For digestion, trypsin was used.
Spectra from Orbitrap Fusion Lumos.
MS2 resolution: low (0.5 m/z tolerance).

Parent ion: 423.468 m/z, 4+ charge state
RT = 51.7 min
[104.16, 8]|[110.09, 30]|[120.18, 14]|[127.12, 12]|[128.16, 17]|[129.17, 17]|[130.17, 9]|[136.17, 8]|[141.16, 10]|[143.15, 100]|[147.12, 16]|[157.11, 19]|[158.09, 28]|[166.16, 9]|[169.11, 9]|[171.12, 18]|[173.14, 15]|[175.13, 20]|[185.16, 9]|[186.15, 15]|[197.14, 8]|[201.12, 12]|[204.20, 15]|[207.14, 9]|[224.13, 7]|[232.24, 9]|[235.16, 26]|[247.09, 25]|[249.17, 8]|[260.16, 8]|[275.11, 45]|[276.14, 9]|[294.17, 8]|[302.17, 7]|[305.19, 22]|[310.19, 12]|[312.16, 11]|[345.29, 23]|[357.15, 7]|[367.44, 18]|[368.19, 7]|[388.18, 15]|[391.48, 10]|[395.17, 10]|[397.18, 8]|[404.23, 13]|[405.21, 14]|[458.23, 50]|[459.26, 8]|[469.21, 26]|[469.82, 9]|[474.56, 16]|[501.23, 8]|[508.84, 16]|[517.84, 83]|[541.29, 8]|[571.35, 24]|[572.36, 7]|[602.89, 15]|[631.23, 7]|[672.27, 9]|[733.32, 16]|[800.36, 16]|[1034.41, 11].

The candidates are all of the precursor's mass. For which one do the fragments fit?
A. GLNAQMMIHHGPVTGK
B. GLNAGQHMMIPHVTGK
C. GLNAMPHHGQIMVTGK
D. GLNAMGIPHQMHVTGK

D, peptide GLNAMGIPHQMHVTGK.

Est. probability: 99%
Matched peaks:
104.16	imm. M
110.09	imm. H
143.15	a2+
147.12	y1+
171.12	b2+
186.15	y2-H2O+
204.20	y2+
305.19	y3+
404.23	y4+
469.21	y8++ or b5-H2O+
517.84	y9++
541.29	y5+
602.89	y11++
672.27	y6+
800.36	y7+
1034.41	y9+